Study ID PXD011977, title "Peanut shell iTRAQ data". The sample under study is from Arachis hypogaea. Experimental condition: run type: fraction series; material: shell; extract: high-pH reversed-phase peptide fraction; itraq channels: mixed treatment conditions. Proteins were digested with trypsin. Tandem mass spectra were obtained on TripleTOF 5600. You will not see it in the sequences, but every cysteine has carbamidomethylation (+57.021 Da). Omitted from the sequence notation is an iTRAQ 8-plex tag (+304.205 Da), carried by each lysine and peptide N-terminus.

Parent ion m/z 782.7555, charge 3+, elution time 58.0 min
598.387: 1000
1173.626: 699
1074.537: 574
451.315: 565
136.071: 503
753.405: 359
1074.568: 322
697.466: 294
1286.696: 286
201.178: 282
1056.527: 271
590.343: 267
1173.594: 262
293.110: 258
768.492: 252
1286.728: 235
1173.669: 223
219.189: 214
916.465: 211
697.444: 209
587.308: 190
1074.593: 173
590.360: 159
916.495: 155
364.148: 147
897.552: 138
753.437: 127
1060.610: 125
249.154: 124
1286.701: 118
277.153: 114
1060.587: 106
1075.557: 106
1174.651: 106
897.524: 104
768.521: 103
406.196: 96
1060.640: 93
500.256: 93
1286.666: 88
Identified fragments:
- internal-IY, 277.153
- internal-YE, 293.110
- internal-YEA, 364.148
- internal-IYE, 406.196
- y1, 451.315
- b3, 590.343
- y2, 598.387
- y3, 697.466
- b4, 753.405
- y4, 768.492
- y5, 897.524
- b5, 916.465
- b7-H2O, 1056.527
- y6, 1060.587
- b7, 1074.537
- b8, 1173.594
- y7, 1173.669
- b9, 1286.696
Top candidate: GLDYYTGVIYEAVFK - firm
Theoretical neutral mass: 2345.2769 Da
Explained intensity: 55%
Precursor neutral mass: 2345.245 Da